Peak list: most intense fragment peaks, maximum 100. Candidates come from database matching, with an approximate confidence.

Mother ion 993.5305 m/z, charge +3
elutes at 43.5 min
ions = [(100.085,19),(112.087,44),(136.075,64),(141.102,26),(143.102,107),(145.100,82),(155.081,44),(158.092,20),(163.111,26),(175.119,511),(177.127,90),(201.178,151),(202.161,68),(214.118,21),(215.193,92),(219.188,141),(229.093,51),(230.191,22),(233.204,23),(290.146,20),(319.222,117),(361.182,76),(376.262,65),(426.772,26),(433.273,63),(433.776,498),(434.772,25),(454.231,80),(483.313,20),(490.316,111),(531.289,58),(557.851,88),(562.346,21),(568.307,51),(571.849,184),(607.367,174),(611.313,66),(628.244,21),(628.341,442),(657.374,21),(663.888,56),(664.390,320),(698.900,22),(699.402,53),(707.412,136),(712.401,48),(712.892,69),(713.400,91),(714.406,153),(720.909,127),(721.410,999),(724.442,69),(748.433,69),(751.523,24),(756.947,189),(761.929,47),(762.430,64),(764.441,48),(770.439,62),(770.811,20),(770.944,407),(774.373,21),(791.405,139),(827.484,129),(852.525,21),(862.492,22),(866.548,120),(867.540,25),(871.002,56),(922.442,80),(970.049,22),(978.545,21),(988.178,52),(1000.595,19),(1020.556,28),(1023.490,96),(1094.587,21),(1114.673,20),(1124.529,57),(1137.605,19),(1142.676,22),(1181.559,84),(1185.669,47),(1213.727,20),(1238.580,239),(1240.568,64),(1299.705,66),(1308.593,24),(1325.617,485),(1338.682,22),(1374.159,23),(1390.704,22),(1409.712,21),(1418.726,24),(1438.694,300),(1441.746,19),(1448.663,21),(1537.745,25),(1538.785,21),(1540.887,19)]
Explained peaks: none made
Best candidate: unknown
Observed mass: 2977.570 Da

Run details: Peptides were produced with trypsin as the protease. Instrument: Q Exactive.